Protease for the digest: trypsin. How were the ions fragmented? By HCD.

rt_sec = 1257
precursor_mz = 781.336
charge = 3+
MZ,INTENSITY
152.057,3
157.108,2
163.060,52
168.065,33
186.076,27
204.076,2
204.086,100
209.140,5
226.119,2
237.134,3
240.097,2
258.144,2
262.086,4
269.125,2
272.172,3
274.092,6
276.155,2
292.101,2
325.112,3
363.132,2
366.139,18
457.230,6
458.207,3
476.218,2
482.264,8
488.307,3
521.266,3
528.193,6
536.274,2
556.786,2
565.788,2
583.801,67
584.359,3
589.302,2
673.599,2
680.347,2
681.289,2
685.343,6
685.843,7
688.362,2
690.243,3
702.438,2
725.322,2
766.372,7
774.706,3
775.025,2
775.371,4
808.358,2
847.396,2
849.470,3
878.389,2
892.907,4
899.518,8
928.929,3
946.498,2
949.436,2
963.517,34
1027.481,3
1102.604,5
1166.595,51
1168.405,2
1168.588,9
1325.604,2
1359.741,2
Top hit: NM[Oxidation]TLLVEK with an N-glycan of about 1378 Da, composition not settled [0.90]
Matched peaks: ox HexNAc-2H2O 168.07, ox HexNAc-H2O 186.08, ox HexNAc 204.09, y2-H2O 258.14, b2 262.09, y2 276.16, b3 363.13, ox HexHexNAc 366.14, Y2+++ 457.23, b4-H2O 458.21, b4 476.22, Y0++ 482.26, y4 488.31, ox Hex2HexNAc 528.19, Y1++ 583.80, y5-NH3 584.36, b5 589.30, Y2++ 685.34, Y2++ M+1 685.84, b6 688.36, y6 702.44, Y3++ 766.37, Y4++ 847.40, y7 849.47, Y0 963.52, Y1 1166.60